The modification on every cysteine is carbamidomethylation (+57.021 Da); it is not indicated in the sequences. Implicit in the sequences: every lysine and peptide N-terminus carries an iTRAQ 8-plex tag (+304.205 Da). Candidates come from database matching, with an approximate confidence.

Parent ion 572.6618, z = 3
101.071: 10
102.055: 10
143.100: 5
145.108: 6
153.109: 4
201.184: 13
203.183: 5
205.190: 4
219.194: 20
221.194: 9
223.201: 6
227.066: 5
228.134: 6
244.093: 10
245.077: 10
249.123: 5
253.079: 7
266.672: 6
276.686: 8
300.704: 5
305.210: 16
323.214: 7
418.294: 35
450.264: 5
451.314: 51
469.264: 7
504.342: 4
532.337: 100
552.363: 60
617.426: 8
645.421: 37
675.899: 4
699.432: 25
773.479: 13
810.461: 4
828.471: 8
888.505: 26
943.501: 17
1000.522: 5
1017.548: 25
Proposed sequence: LNIQDEFTK - 99%
Modifications: only the fixed ones
Theoretical neutral mass: 1714.9715 Da
Bond coverage: 8 of 8
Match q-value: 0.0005
Protein: Uncharacterized protein (PTTT1_LOCUS41998, A0A8J9SC95)
Measured neutral mass: 1714.964 Da
Order not shown by the fragments: none
Assigned peaks:
451.314: y1
552.363: y2
276.686: y2(2+)
699.432: y3
828.471: y4
943.501: y5
418.294: b1
532.337: b2
645.421: b3
773.479: b4
888.505: b5
1017.548: b6
810.461: y4-18
1000.522: b6-17
504.342: a2
617.426: a3
227.066: int DE-18
228.134: int NI
244.093: int QD
245.077: int DE
249.123: int FT
101.071: Imm-Q
102.055: Imm-E
305.210: intact tag

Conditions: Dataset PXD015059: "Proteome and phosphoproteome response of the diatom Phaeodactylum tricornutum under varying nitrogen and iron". Origin (species): Phaeodactylum tricornutum. Sample conditions: material: cells. Digestion enzyme: trypsin. Instrument | LTQ Orbitrap Velos.